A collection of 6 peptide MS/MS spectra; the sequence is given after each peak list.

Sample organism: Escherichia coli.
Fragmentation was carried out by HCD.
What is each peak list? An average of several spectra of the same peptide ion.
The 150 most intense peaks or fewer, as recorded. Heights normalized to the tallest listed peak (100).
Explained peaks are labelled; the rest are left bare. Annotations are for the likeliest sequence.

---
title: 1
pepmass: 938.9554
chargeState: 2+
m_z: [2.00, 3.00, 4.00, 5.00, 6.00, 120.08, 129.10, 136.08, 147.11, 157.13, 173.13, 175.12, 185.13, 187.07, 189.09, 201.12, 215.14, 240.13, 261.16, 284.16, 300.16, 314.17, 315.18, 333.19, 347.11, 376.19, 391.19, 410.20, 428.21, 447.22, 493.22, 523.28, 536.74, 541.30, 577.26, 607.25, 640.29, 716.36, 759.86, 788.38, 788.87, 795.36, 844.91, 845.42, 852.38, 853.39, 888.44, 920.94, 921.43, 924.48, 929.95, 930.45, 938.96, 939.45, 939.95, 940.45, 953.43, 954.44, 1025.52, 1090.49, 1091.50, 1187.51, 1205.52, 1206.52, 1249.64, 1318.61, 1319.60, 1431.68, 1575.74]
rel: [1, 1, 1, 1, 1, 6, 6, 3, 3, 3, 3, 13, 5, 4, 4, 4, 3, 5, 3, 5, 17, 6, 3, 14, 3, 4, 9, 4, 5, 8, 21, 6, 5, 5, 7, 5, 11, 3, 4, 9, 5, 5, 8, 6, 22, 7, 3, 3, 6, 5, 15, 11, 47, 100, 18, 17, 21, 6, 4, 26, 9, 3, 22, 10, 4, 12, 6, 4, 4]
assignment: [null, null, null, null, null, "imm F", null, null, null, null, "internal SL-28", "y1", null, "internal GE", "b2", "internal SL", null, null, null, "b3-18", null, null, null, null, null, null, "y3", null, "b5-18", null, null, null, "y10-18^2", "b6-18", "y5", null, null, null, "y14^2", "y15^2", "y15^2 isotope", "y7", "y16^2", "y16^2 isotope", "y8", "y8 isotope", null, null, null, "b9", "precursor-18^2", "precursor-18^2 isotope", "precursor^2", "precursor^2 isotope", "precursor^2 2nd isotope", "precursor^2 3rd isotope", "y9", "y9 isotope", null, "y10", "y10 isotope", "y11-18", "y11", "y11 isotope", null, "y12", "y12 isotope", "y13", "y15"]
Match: TSLGSLLDHTGAFGESER
Est. probability: 99%
Share of listed intensity explained: 75%
Backbone bonds with an ion: 13 of 17
Residues the ladder does not order: T1-S2, A12-F13, G14-E15, S16-E17

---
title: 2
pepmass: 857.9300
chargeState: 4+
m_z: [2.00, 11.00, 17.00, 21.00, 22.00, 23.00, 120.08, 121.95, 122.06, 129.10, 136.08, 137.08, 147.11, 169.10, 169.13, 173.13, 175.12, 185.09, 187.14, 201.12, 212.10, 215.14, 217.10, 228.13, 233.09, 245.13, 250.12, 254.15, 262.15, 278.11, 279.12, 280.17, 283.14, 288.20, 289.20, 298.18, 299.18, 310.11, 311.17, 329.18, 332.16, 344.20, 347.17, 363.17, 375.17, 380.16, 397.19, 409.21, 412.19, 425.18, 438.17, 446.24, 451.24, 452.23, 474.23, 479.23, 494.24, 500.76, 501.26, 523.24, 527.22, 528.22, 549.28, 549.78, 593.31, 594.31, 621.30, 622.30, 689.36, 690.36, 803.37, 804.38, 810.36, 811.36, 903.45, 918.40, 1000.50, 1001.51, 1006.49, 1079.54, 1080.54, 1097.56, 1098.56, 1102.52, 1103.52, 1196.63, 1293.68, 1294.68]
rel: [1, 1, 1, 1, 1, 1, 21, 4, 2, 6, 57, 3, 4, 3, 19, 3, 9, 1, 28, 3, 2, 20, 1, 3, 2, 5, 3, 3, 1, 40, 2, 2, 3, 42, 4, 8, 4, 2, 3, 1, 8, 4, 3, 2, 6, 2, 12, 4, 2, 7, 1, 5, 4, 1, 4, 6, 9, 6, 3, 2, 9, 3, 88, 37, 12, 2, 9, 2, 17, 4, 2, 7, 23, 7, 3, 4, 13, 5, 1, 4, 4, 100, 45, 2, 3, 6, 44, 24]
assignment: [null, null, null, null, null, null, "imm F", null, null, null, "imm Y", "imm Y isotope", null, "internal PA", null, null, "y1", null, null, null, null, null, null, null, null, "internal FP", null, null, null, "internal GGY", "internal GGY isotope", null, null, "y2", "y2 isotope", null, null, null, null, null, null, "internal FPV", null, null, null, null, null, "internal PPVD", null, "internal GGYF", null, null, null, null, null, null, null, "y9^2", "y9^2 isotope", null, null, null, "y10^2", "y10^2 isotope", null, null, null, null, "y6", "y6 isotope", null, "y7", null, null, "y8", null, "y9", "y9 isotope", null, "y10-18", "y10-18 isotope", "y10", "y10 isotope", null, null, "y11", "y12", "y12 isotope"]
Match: STQYEGGN(deam)KGHRPAVKGGYFPVPPVDSAQDIR
Est. probability: 90%
Share of listed intensity explained: 69%
Backbone bonds with an ion: 9 of 31
Residues the ladder does not order: S1-F20, S27-D30

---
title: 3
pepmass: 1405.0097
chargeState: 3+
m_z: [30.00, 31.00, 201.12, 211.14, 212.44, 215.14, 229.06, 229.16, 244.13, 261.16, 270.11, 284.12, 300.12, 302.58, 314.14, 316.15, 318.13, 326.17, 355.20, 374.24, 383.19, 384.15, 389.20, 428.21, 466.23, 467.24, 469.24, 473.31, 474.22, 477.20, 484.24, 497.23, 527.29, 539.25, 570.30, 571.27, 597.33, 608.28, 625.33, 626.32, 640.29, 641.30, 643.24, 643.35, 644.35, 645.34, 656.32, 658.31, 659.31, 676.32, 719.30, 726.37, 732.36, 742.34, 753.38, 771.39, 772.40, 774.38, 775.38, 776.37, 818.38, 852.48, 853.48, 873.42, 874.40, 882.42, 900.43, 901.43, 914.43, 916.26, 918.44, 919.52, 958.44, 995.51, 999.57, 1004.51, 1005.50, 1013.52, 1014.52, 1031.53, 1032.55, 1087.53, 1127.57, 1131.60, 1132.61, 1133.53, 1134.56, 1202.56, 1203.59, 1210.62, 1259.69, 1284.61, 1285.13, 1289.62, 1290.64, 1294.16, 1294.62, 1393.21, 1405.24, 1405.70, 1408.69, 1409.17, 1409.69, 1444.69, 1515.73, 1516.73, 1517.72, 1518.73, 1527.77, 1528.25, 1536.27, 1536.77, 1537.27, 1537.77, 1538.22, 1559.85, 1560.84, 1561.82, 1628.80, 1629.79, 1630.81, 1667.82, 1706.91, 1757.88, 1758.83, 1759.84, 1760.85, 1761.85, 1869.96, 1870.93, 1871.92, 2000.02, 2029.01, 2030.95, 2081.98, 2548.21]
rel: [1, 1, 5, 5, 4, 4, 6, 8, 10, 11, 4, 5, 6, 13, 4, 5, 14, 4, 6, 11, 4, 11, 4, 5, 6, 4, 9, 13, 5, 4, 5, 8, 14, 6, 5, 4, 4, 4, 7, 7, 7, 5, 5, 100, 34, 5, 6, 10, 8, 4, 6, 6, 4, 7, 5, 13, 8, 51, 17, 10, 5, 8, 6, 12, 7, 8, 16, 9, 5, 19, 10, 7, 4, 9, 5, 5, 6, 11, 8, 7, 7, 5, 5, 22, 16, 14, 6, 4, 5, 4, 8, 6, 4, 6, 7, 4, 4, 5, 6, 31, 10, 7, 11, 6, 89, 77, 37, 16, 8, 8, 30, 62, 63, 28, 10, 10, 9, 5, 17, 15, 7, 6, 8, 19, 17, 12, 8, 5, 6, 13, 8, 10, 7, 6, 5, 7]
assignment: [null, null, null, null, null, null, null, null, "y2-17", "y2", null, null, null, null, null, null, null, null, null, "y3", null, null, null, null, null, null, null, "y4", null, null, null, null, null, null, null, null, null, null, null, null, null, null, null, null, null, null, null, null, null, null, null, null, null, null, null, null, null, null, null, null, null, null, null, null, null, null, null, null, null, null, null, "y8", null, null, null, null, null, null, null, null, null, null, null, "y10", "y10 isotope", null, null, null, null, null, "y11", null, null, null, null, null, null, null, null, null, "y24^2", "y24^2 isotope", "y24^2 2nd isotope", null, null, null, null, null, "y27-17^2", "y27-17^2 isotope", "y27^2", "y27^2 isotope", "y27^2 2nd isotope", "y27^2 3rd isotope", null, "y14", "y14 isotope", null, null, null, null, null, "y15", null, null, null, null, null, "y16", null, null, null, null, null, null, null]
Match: TMSDMATFEKLAAPSEYNQVEYFSNVKPDLFADVINK
Est. probability: 90%
Share of listed intensity explained: 23%
Backbone bonds with an ion: 11 of 36
Residues the ladder does not order: T1-K10, L11-A13, P14-E21, S24-V26, P28-D29, L30-D33, N36-K37

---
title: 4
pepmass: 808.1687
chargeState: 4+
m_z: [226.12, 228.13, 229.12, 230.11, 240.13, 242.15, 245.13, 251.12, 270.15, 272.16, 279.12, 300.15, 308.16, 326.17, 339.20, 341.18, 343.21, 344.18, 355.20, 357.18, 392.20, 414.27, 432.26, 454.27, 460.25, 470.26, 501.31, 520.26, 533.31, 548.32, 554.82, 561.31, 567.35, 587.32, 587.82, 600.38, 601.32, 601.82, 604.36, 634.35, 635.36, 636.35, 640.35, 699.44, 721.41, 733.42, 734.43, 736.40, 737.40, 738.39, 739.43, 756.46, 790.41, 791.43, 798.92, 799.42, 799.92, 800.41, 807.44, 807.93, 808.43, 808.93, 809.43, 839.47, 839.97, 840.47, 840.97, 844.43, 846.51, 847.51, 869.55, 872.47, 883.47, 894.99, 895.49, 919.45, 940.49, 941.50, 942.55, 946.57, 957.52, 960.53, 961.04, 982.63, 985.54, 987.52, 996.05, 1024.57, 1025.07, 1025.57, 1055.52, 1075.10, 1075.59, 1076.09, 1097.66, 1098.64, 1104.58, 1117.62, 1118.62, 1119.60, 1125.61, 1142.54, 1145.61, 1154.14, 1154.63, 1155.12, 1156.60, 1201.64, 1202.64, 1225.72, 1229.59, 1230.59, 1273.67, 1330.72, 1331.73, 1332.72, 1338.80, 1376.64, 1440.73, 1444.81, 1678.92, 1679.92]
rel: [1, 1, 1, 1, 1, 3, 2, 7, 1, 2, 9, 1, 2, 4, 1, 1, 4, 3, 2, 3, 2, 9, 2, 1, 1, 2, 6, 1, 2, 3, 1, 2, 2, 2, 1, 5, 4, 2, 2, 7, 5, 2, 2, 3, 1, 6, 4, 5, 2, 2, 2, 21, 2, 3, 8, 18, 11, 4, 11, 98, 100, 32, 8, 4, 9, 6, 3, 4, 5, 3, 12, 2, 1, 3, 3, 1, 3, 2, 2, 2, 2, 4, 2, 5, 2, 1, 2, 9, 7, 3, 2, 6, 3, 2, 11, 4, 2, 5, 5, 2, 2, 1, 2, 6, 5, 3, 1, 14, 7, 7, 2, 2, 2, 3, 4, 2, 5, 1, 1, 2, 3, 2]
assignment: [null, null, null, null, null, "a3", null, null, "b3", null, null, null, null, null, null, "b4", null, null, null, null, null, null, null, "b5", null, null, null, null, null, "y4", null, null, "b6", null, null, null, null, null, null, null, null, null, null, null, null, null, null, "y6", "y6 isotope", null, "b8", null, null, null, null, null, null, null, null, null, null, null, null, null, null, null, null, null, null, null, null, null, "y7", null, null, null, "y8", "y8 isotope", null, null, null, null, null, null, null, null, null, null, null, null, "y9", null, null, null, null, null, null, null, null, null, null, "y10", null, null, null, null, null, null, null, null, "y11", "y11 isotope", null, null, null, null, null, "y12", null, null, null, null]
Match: TPAALITALNQQGYQLGLFSSDGFTSPLYR
Est. probability: 90%
Share of listed intensity explained: 5%
Backbone bonds with an ion: 13 of 29
Residues the ladder does not order: T1-A3, T7-A8, L9-L18, T25-S26, P27-R30

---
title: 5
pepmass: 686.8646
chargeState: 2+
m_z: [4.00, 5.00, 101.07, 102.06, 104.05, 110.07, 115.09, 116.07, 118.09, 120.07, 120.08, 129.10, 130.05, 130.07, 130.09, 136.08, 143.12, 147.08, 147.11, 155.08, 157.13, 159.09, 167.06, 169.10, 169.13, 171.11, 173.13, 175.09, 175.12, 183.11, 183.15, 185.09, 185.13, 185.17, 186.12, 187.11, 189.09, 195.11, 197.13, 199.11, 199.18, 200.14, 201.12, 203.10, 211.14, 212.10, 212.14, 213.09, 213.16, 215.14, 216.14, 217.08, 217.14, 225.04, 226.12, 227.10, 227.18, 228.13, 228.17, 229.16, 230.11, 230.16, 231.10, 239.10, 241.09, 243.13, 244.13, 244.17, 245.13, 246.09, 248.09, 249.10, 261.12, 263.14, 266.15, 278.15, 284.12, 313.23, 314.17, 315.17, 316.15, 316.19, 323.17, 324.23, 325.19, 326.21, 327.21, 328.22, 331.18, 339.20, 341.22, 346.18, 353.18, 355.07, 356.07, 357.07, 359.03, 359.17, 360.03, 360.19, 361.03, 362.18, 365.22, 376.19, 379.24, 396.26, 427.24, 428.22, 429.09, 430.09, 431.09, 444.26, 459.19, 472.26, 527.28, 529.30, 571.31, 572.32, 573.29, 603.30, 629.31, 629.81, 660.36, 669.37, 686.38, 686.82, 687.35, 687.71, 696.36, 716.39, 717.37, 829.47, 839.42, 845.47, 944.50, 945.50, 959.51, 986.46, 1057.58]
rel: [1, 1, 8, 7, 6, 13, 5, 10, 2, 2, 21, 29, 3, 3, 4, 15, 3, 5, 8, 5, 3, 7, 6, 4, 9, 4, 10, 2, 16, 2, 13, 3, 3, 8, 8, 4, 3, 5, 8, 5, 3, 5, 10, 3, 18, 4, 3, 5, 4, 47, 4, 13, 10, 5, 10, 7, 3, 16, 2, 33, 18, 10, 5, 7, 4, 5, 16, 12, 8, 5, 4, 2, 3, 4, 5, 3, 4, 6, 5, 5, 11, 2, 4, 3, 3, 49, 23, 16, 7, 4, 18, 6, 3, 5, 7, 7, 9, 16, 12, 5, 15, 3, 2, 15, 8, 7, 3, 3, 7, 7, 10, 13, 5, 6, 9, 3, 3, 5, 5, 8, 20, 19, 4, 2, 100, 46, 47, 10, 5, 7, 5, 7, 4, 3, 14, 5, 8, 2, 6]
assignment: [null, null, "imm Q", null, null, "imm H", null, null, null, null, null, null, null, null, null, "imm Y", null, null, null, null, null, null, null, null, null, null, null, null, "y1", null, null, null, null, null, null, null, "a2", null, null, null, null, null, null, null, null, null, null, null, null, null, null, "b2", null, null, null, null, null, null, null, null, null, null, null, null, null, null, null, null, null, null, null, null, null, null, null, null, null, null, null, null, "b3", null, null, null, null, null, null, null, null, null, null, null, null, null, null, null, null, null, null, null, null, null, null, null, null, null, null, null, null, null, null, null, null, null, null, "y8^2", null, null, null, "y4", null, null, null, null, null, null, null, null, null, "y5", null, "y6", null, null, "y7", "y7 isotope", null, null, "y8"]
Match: TDVIDLLYQHR
Est. probability: 90%
Share of listed intensity explained: 10%
Backbone bonds with an ion: 7 of 10
Residues the ladder does not order: T1-D2, Y8-H10

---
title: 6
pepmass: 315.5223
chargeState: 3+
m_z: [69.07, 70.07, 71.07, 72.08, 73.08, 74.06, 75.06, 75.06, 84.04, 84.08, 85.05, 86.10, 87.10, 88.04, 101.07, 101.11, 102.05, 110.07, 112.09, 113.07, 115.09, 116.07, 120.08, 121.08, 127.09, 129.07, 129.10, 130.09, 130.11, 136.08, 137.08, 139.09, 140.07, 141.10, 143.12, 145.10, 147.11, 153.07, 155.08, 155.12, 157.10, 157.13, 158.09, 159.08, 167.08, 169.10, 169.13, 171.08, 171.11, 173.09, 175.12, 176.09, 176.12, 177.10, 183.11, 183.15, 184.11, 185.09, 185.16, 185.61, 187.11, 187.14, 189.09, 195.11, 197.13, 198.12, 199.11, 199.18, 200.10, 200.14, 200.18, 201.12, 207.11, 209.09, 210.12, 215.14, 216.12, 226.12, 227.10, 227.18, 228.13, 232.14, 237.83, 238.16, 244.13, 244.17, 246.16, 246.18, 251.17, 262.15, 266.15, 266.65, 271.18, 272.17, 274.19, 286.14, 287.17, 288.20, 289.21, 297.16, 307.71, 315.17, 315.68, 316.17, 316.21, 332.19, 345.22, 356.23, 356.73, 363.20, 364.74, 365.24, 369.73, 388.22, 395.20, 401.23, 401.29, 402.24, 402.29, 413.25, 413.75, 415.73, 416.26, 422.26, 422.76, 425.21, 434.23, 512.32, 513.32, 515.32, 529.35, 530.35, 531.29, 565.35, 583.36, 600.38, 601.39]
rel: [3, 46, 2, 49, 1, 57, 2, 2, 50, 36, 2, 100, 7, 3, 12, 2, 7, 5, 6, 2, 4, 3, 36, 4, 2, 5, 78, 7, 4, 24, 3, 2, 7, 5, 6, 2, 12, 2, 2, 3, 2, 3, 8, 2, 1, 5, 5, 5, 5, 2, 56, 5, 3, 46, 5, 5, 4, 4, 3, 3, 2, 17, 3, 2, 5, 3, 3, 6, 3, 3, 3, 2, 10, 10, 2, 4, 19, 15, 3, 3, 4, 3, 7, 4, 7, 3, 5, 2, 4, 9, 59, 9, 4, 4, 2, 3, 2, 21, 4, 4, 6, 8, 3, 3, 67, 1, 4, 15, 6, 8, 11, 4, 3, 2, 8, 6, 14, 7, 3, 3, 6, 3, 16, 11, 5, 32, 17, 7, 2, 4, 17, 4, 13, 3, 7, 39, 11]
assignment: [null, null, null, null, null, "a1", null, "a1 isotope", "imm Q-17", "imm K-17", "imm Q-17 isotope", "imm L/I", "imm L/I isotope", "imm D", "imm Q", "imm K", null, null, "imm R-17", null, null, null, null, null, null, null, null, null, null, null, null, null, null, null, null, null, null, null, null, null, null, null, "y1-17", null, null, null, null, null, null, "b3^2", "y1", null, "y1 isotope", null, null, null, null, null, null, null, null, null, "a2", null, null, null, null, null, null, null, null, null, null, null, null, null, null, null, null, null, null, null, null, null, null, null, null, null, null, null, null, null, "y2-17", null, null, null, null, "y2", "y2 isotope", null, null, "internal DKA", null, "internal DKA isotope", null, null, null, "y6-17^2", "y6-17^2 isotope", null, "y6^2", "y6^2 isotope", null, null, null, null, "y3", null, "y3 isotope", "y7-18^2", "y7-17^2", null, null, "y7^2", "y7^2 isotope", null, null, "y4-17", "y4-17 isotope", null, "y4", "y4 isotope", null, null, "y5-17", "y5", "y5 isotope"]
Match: TDKAQLLR
Est. probability: 99%
Share of listed intensity explained: 39%
Backbone bonds with an ion: 7 of 7
Residues the ladder does not order: none